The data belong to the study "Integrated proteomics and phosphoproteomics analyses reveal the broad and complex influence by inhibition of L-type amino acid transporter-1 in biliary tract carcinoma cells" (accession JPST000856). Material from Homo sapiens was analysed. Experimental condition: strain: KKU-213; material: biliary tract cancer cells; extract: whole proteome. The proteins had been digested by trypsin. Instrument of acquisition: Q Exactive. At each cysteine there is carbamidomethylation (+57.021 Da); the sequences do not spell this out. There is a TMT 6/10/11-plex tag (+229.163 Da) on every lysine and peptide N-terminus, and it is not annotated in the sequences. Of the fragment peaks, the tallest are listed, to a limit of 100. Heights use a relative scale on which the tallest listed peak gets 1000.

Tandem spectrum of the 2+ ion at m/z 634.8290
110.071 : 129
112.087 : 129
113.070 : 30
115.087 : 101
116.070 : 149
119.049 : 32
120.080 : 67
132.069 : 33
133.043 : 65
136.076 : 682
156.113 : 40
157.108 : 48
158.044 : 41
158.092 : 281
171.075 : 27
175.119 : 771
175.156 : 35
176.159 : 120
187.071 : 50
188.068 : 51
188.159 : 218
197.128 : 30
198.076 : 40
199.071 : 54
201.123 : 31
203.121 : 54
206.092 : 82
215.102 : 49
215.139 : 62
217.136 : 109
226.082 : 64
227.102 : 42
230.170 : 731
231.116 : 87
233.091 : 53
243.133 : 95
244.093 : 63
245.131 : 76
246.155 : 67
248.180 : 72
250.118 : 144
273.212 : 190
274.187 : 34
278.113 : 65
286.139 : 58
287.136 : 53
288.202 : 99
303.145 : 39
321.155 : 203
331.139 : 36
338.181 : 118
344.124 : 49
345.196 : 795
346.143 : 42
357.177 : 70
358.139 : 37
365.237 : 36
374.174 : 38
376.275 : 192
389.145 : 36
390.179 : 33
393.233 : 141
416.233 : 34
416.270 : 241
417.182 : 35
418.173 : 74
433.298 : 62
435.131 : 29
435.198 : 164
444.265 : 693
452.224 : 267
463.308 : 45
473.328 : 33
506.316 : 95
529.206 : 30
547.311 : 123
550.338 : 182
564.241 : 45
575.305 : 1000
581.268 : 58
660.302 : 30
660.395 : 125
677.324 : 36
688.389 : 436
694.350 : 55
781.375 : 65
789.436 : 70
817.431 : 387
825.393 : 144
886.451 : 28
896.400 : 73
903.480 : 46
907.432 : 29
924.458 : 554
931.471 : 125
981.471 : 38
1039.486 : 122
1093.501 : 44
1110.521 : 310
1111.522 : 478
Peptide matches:
1. DVMLENYR	secure
Chemical formula: C52[13C]4H90N13[15N]O17S
Precursor mass error: +0.1 ppm
Share of listed intensity explained: 67%
Cleavages seen: 7 of 7
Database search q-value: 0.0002
Neutral mass: 1267.643 Da
Order taken from the database: none
Marked peaks: 112.087 [imm R-NH3], 136.076 [imm Y], 157.108 [y(1)-H2O+], 158.092 [y(1)-NH3+], 175.119 [y(1)+], 203.121 [internal VM-CO], 215.139 [internal LE-CO], 217.136 [internal ML-CO], 226.082 [internal EN-H2O], 230.170 [whole tag], 231.116 [internal VM], 243.133 [internal LE], 244.093 [internal EN], 245.131 [internal ML], 250.118 [internal NY-CO], 278.113 [internal NY], 321.155 [y(2)-NH3+], 338.181 [y(2)+], 345.196 [b(1)+], 357.177 [internal LEN], 374.174 [internal MLE], 416.270 [a(2)+], 435.198 [y(3)-NH3+], 444.265 [b(2)+], 452.224 [y(3)+], 547.311 [a(3)+], 564.241 [y(4)-NH3+], 575.305 [b(3)+], 581.268 [y(4)+], 660.395 [a(4)+], 677.324 [y(5)-NH3+], 688.389 [b(4)+], 694.350 [y(5)+], 789.436 [a(5)+], 817.431 [b(5)+], 825.393 [y(6)+], 903.480 [a(6)+], 907.432 [y(7)-NH3+], 924.458 [y(7)+], 931.471 [b(6)+]